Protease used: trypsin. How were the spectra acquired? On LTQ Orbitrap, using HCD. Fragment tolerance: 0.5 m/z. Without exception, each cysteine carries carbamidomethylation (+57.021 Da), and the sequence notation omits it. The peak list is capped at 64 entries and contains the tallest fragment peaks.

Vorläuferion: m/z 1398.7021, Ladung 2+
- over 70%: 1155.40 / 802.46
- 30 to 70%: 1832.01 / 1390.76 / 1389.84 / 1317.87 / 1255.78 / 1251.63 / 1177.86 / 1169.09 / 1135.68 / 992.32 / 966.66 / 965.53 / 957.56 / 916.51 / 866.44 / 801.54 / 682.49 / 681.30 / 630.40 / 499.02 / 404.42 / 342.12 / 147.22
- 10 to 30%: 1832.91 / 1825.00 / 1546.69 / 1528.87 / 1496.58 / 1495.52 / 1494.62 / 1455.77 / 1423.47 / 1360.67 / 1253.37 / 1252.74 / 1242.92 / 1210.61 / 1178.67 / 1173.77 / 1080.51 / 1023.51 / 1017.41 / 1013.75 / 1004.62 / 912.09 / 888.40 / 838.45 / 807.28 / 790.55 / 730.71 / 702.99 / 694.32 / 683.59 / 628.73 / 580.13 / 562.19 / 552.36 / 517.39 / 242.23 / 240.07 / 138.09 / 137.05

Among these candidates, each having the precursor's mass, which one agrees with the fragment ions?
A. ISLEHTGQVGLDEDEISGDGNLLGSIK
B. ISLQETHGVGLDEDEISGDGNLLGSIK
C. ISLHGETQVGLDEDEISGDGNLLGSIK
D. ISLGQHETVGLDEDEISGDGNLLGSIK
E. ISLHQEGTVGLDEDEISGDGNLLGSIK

The answer is A.

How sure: 99%
Peak labels: y1 = 147.22 | y2-H2O = 242.23 | y4 = 404.42 | y5 = 517.39 | a5 = 552.36 | b5-H2O = 562.19 | y6 = 630.40 | b6 = 681.30 | y8 = 801.54 | a8 = 838.45 | b8 = 866.44 | y9 = 916.51 | b9 = 965.53 | b10-H2O = 1004.62 | b11 = 1135.68 | y12 = 1173.77 | y23++ = 1177.86 | parent-H2O++ = 1389.84 | b14 = 1494.62 | y15-H2O = 1528.87 | y15 = 1546.69 | y18 = 1832.01 | y18 13C = 1832.91